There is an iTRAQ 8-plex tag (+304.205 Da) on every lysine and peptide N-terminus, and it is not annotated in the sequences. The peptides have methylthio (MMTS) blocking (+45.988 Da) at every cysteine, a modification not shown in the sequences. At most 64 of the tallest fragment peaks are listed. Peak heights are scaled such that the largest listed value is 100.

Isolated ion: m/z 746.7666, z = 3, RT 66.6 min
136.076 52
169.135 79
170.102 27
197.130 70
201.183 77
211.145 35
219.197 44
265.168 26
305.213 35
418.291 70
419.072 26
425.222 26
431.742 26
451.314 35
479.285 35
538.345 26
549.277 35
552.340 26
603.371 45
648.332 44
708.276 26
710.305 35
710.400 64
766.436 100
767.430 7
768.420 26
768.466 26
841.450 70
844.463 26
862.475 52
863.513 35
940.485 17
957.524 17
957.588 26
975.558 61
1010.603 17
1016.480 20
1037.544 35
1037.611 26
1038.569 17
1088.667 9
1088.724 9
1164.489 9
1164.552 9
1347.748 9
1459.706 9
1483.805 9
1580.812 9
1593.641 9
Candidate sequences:
* EDVLTLLLPVMGDSK (prob. 0.99)
Modifications: only the fixed ones | Chemical formula: C86[13C]14H172N22[15N]2O30S | Precursor error: -1.0 ppm | Explained intensity: 19% | Cleavages seen: 6 of 14 | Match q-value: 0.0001 | Species: Homo sapiens | Observed mass: 2237.278 Da
Assigned peaks: {"tag ion": 305.213, "y1": 451.314, "y2": 538.345, "b2": 549.277, "b5-H2O": 844.463, "b5": 862.475, "b6": 975.558, "y7": 1037.544}

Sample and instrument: Origin (species): Homo sapiens. Sample details: strain: Calu-3; material: cells. Enzyme used for proteolysis: trypsin. Source instrument: TripleTOF 5600.